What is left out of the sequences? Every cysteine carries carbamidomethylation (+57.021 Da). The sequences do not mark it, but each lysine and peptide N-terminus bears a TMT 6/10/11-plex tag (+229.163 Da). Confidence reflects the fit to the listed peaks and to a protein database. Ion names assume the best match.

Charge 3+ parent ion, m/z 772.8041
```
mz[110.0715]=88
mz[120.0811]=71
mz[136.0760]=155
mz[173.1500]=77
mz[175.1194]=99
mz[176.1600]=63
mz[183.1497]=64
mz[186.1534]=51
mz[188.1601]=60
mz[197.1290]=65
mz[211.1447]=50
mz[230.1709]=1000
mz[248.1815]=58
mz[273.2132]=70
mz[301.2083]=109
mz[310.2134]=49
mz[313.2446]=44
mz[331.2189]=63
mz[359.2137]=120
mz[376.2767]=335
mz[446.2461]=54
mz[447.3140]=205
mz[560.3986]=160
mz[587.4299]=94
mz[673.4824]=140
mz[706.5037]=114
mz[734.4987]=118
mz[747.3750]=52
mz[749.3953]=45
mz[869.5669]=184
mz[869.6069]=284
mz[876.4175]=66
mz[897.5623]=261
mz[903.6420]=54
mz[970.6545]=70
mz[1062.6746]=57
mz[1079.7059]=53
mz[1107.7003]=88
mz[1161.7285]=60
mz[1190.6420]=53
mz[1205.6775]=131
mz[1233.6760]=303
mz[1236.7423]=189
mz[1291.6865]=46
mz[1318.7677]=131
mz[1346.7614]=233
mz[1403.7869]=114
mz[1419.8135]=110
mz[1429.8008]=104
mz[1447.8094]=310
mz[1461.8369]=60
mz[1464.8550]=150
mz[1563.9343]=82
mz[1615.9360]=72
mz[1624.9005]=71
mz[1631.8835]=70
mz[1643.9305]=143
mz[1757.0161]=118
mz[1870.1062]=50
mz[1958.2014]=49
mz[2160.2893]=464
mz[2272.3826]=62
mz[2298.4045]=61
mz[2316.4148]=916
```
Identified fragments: whole tag = 230.17; internal-PVL = 310.21; a1 = 331.22; b1 = 359.21; y1 = 376.28; b2 = 446.25; y2 = 447.31; y3 = 560.40; y4 = 673.48; b5 = 747.38; y6 = 869.61; b6 = 876.42; y7 = 970.65; a7 = 1205.68; b7 = 1233.68; a8 = 1318.77; b8 = 1346.76; a9 = 1419.81; b9-H2O = 1429.80; b9 = 1447.81; a11 = 1615.94; b11 = 1643.93; b12 = 1757.02; b13 = 1870.11; y14 = 1958.20; p = 2316.41
Possible sequences:
* ESATEEKLTPVLLAK [0.99]
Calculated monoisotopic mass: 2315.3920 Da; Precursor mass error: -0.7 ppm; Protein match: Dynactin subunit 2 (DCTN2, Q13561); Protein positions: 126-140; Measured neutral mass: 2315.390 Da; Order taken from the database: A3-E5, P10-V11

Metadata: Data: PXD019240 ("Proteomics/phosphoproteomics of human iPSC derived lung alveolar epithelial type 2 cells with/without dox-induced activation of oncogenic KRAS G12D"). Organism: Homo sapiens. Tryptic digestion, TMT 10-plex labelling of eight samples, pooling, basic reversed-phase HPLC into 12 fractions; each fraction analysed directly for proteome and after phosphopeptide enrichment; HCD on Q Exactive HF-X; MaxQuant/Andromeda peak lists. Experimental condition: strain: iPSC line with NKX2-1 GFP and SFTPC tdTomato reporters; material: iPSC-derived alveolar epithelial type 2 cells; genotype: doxycycline-inducible KRAS G12D in AAVS1; extract: whole proteome; tmt mix: doxycycline vs vehicle. Cleaved with trypsin. Note that the instrument was Q Exactive HF-X. Processing: isotope clusters collapsed and converted to charge 1; other peaks left as measured.